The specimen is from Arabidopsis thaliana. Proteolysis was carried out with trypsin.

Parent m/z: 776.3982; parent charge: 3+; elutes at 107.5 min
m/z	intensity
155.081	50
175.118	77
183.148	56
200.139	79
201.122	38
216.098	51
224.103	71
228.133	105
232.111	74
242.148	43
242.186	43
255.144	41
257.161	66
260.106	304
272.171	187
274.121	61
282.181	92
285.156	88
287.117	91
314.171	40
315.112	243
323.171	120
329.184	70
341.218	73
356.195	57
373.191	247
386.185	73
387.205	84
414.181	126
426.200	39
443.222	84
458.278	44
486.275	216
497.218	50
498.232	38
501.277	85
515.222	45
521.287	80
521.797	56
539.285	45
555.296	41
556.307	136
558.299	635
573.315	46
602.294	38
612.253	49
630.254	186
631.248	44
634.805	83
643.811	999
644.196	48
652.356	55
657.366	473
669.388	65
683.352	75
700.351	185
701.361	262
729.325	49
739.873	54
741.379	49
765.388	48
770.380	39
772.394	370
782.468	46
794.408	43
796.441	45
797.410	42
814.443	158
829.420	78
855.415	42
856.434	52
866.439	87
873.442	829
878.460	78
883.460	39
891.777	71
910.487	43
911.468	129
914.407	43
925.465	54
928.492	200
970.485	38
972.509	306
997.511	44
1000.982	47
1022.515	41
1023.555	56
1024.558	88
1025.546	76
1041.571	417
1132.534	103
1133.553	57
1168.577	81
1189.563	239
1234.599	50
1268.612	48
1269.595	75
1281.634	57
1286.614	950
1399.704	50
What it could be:
* VC(+57.02)LLSQLNLPGC(+57.02)VTDVGQTPR (confident, 99%)
Monoisotopic mass: 2326.1773 Da
Precursor mass error: -2.0 ppm
Share of listed intensity explained: 77%
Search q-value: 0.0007
Residues whose order the peaks leave open: V1-C2, S5-Q6, Q18-T19
Peaks accounted for: {"643.811": "y12++", "1286.614": "y12", "873.442": "y8", "558.299": "y5", "657.366": "y6", "1041.571": "b9", "772.394": "y7", "972.509": "y9", "260.106": "b2", "701.361": "b6", "373.191": "b3", "315.112": "int(PGC(+57.02))", "1189.563": "y11", "486.275": "b4", "928.492": "b8", "272.171": "y2", "630.254": "int(PGC(+57.02)VTD)", "700.351": "y13++", "814.443": "b7", "911.468": "b8-NH3", "414.181": "int(PGC(+57.02)V)", "228.133": "int(LN)", "1132.534": "y10", "285.156": "int(VGQ)", "1024.558": "b9-NH3", "501.277": "y4", "443.222": "int(SQLN)", "387.205": "int(C(+57.02)LL)", "634.805": "y12-H2O++", "200.139": "int(LN-CO)", "175.118": "y1", "1025.546": "y19-H2O++", "1269.595": "y12-NH3", "683.352": "b6-H2O", "232.111": "a2", "341.218": "int(LNL)", "329.184": "y6++", "274.121": "int(C(+57.02)L)", "356.195": "y3-NH3", "1023.555": "b9-H2O", "216.098": "int(SQ)", "1399.704": "y13", "155.081": "int(PG)", "1268.612": "y12-H2O", "796.441": "b7-H2O", "458.278": "a4", "910.487": "b8-H2O", "242.148": "int(QL)", "255.144": "y2-NH3", "555.296": "b5-H2O", "201.122": "int(LS)"}